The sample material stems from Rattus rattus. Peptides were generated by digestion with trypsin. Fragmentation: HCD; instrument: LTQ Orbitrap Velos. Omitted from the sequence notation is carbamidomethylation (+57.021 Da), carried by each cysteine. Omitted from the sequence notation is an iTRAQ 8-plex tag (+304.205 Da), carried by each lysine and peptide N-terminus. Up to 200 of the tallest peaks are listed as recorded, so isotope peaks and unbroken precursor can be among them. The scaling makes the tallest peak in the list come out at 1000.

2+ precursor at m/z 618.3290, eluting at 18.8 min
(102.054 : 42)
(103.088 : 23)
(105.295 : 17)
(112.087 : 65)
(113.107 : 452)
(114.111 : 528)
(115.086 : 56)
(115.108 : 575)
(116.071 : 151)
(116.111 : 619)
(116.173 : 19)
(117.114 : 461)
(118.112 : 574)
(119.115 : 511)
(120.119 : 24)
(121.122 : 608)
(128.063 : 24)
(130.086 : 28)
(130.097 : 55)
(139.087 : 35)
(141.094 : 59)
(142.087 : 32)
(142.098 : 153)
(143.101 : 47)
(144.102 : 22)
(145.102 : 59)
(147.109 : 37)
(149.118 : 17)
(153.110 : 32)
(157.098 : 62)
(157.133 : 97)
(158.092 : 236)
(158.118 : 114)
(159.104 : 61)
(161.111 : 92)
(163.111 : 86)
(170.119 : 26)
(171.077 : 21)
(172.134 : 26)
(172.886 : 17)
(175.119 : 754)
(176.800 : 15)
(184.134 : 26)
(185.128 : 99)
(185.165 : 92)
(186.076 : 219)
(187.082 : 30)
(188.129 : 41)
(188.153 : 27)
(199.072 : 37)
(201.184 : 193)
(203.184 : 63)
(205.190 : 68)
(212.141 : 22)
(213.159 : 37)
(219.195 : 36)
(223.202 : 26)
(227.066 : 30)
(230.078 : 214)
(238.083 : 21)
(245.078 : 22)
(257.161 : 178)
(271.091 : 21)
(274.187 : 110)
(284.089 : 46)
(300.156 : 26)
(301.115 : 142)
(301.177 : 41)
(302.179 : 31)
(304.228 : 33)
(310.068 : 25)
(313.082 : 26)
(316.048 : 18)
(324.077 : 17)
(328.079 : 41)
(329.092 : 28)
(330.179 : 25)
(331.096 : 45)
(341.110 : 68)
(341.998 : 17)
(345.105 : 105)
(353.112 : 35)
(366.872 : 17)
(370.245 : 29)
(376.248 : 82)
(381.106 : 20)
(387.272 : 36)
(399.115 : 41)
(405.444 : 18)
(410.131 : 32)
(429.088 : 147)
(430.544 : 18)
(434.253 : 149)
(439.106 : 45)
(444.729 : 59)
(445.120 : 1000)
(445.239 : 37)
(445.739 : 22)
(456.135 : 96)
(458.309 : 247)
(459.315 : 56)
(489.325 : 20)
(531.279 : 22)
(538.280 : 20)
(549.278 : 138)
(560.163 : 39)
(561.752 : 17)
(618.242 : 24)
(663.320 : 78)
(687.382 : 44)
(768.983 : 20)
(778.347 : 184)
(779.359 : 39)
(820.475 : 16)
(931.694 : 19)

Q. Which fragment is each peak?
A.
y1	175.12
y2	274.19
y3	387.27
y4	458.31
y6	687.38
b1	434.25
b2	549.28
b3	663.32
b4	778.35
y1-NH3	158.09
y2-NH3	257.16
y3-NH3	370.25
b2-H2O	531.28
DAL internal	300.16
NDA internal	301.12
DND internal	345.11
imm. E	102.05
imm. R-NH3	112.09
reporter ion	113.11
reporter ion	114.11
reporter ion	115.11
reporter ion	116.11
reporter ion	117.11
reporter ion	118.11
reporter ion	119.12
reporter ion	120.12
reporter ion	121.12
y4 isotope	459.32
b4 isotope	779.36

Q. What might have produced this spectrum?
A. EDNDALVR [99%]